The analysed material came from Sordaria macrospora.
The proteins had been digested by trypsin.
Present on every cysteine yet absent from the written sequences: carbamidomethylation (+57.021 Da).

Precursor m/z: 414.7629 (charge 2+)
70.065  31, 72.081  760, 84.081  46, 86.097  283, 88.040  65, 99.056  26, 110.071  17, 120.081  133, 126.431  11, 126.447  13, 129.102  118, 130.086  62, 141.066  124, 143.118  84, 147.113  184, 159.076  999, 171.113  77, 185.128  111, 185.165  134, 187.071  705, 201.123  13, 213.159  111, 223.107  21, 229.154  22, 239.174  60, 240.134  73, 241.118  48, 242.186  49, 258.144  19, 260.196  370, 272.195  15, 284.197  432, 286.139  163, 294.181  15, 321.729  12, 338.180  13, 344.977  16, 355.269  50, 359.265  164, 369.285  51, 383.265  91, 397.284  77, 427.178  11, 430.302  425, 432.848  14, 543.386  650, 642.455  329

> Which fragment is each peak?
72.081: Imm-V
84.081: Imm-K-NH3
86.097: Imm-L/I
88.040: a1
129.102: y1-H2O
130.086: y1-NH3
143.118: internal AV-CO
147.113: y1
159.076: a2
171.113: internal AV
185.128: internal LA
185.165: internal VL-CO
187.071: b2
213.159: internal VL
242.186: y2-H2O
258.144: a3
260.196: y2
272.195: y5 2+
284.197: internal AVL
286.139: b3
321.729: y6 2+
359.265: y3
383.265: internal VLAV
397.284: internal LAVL
430.302: y4
543.386: y5
642.455: y6

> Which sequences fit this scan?
  DAVLAVLK - 99%